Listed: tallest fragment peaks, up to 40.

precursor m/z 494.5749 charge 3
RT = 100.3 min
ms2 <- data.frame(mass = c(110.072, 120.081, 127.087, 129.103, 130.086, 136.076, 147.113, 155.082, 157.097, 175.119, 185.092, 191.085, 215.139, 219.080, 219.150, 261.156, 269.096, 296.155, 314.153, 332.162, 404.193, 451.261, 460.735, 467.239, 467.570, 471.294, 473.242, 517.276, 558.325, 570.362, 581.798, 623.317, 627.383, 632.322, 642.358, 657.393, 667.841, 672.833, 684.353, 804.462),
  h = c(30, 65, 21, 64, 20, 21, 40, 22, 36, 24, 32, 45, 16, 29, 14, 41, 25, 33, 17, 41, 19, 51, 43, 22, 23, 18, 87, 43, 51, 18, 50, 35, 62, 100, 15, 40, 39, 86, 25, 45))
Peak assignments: b2-CH4SO = 155.082, y1 = 175.119, a2 = 191.085, b2 = 219.080, y4++ = 296.155, y6++ = 404.193, y7++ = 460.735, precursor-CH4SO+++ = 473.242, y8++ = 517.276, y9++ = 581.798, y10-H2O++ = 623.317, y10++ = 632.322, y11++ = 667.841
Best hit: M(ox)ATEILSEMRER
P(correct): 99%
Not ruled out: none close
Mods: oxidation on M1 | Elemental formula: C59H104N18O22S2 | Calculated monoisotopic mass: 1480.7014 Da | Intensity explained: 38% | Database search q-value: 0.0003 | Observed mass: 1480.703 Da | Order taken from the database: S7-E8, M9-E11

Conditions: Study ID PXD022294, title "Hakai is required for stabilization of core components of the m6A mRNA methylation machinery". Organism(s): Drosophila melanogaster. The digest was prepared with trypsin. Measured on Q Exactive Plus (HCD).